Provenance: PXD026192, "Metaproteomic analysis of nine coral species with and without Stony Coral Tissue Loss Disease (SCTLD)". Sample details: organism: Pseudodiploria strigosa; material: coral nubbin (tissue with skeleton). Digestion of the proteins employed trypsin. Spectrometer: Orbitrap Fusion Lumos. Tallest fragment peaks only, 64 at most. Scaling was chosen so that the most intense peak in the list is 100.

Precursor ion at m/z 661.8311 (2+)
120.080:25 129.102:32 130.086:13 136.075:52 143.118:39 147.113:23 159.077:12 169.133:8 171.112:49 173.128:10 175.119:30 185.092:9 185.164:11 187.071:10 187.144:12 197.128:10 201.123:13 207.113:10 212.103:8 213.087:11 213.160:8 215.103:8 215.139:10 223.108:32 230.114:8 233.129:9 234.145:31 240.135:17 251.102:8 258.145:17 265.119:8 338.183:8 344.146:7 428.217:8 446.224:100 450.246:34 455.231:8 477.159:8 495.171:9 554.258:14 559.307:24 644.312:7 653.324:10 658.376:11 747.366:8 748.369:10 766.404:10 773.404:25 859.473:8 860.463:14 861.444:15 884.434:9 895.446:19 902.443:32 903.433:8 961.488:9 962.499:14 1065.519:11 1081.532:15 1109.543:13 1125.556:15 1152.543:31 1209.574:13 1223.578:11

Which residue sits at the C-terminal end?
Arginine, symbol R.

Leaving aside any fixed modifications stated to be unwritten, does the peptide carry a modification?
No, nothing to report.

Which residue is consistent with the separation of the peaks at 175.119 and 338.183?
The interval measures 163.064 and matches tyrosine (Y), residue mass 163.063.

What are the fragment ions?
[(136.075, "Y immonium"), (143.118, "a2+"), (171.112, "b2+"), (175.119, "y1+"), (338.183, "y2+"), (428.217, "b5+"), (554.258, "y4+"), (653.324, "y5+"), (766.404, "y6+"), (895.446, "y7+"), (1081.532, "y9+"), (1152.543, "y10+"), (1209.574, "y11+")]

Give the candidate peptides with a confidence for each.
LGAGEELVSEYR
Confidence: 0.99

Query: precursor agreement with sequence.
Computed m/z 661.8330, giving -2.8 ppm error.